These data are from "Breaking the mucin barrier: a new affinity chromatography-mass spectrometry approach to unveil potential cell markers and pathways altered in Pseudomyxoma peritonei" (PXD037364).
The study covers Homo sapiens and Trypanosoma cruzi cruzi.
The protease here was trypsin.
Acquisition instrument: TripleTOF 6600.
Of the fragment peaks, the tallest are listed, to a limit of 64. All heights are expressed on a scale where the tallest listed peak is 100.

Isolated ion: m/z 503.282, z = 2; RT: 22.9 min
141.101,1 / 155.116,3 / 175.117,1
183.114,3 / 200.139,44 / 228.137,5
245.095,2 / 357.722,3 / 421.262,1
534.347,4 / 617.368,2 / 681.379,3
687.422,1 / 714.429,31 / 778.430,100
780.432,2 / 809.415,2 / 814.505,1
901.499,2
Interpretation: NIPM(+15.99)LFVR
Confidence in the match: 99%
Modifications: oxidation on M4
Chemical formula: C46H76N12O11S
Calculated mass: 1004.5477 Da
Bond coverage: 5 of 7
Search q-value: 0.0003
Peak assignments:
141.101,1 none / 155.116,3 none / 175.117,1 y1
183.114,3 none / 200.139,44 a2 / 228.137,5 b2
245.095,2 int PM(+15.99) / 357.722,3 none / 421.262,1 y3
534.347,4 y4 / 617.368,2 none / 681.379,3 y5
687.422,1 none / 714.429,31 none / 778.430,100 y6
780.432,2 none / 809.415,2 none / 814.505,1 none
901.499,2 none